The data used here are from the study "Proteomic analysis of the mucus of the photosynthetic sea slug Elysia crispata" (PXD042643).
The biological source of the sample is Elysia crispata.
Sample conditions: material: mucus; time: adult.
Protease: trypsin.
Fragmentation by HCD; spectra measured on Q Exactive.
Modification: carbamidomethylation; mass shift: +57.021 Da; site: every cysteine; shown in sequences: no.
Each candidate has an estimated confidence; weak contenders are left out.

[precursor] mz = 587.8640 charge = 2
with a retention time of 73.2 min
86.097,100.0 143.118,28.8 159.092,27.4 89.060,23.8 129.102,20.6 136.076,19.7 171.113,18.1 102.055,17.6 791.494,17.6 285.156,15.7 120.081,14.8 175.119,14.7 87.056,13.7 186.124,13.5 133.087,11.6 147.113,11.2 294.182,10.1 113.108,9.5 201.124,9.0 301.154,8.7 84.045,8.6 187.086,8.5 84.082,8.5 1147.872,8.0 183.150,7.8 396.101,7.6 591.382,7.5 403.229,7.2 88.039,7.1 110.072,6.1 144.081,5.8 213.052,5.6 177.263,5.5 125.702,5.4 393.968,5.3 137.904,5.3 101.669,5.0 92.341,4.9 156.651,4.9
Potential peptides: {"VANVSLLALFK": "99%"}
Chemical formula: C56H95N13O14
Monoisotopic mass: 1173.7121 Da
Precursor mass error: +1.1 ppm
Intensity explained: 49%
Backbone bonds with an ion: 5 of 10
Protein: Small ribosomal subunit protein uS12 (RRG08_065578, A0AAE1D1I6)
Taxon: Elysia crispata
Precursor neutral mass: 1173.713 Da
Order not fixed by the main ion series: V1-A2, V4-L6, L7-L9
Marked peaks:
y1: 147.11
y2: 294.18
y5: 591.38
b2: 171.11
b3: 285.16
y1-H2O: 129.10
a2: 143.12
int(SL): 201.12
imm. K-NH3: 84.08
imm. L/I: 86.10
imm. N: 87.06
imm. F: 120.08